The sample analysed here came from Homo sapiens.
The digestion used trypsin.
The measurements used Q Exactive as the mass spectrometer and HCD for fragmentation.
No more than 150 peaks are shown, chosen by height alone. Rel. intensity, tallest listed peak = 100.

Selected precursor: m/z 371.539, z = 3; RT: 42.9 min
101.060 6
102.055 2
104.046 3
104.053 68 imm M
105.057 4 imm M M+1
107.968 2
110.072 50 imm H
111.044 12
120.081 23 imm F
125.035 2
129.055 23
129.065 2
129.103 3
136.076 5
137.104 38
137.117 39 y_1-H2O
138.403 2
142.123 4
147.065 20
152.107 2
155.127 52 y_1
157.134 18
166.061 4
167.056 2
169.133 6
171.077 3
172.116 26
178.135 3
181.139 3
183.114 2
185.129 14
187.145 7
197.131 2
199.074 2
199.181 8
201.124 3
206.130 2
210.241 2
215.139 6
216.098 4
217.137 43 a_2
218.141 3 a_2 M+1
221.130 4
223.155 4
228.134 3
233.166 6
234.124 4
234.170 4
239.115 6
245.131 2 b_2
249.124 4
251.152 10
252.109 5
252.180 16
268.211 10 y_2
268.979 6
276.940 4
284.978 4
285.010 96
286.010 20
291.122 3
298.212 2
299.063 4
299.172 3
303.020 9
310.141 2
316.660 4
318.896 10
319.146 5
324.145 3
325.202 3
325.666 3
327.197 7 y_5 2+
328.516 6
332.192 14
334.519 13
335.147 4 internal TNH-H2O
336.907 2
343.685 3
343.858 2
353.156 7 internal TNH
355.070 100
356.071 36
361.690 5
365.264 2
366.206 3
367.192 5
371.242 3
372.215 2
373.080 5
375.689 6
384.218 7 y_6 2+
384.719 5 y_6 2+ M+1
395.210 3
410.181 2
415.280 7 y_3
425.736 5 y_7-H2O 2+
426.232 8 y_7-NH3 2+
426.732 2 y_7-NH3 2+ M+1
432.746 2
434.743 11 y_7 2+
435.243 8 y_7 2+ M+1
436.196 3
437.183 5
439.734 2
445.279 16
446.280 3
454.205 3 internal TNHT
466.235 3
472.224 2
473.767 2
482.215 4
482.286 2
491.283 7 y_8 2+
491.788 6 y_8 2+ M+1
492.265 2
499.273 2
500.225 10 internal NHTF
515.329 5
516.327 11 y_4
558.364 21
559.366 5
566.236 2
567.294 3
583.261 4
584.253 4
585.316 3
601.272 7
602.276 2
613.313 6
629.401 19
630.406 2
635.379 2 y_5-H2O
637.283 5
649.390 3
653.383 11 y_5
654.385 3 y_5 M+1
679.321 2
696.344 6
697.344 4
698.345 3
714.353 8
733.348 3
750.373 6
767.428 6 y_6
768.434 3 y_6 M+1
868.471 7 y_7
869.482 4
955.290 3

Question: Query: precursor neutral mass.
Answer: 1111.595 Da; that is (m/z − 1.00728) times 3.

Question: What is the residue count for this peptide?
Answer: It contains 9 residues.

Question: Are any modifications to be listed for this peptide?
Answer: Yes, as follows: a heavy SILAC label on K9.

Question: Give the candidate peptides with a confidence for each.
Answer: MLTNHTFIK(+8) (99%)

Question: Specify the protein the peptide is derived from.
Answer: Dual specificity mitogen-activated protein kinase kinase 2 (MAP2K2, P36507), residues 362 to 370.

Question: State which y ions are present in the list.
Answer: y1, y2, y3, y4, y5, y6, y7 and y8.

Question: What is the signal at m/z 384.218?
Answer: Ion y_6 2+ is the peak at m/z 384.218: the last 6 residues (NHTFIK), charge 2+.

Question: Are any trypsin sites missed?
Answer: There are none.